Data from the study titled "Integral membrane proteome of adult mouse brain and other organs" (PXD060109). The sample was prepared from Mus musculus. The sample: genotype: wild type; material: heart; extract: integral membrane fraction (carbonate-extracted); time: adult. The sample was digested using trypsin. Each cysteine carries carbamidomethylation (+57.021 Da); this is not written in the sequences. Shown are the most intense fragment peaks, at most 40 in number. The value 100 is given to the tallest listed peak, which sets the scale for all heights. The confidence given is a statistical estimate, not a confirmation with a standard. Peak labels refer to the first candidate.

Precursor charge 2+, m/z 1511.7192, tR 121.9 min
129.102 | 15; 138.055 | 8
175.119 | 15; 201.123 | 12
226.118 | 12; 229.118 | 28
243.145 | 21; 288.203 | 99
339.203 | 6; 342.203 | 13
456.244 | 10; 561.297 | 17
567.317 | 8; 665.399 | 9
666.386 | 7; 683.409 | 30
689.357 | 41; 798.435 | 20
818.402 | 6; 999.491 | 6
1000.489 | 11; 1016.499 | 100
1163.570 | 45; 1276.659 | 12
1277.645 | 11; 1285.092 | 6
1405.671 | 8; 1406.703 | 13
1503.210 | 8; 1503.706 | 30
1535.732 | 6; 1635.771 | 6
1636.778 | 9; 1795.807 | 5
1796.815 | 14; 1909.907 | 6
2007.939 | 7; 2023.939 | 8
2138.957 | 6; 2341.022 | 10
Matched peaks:
175.119: y1
288.203: y2
561.297: y5
689.357: y7
818.402: y8
1016.499: y10
1163.570: y11
1276.659: y12
1405.671: y13
1635.771: y15
1795.807: y16
229.118: b2
342.203: b3
456.244: b4
683.409: b6
798.435: b7
1000.489: b9
567.317: b5-NH3
665.399: b6-H2O
666.386: b6-NH3
201.123: a2
1503.210: precursor-NH3 2+
243.145: internal-NK
1636.778: y15 isotope
Best hit: DLLNKVDSDNLCTEEIFPTEGAGTDLR
How sure: 99%
Modified residues: only the fixed ones
Elemental formula: C127H204N34O49S
Error: +0.0 ppm
Backbone bonds with an ion: 17 of 26
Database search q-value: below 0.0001
Order not fixed by the main ion series: D1-L2, K5-V6, S8-D9, N10-L11, T13-E14, P18-T19, G21-A22, G23-D25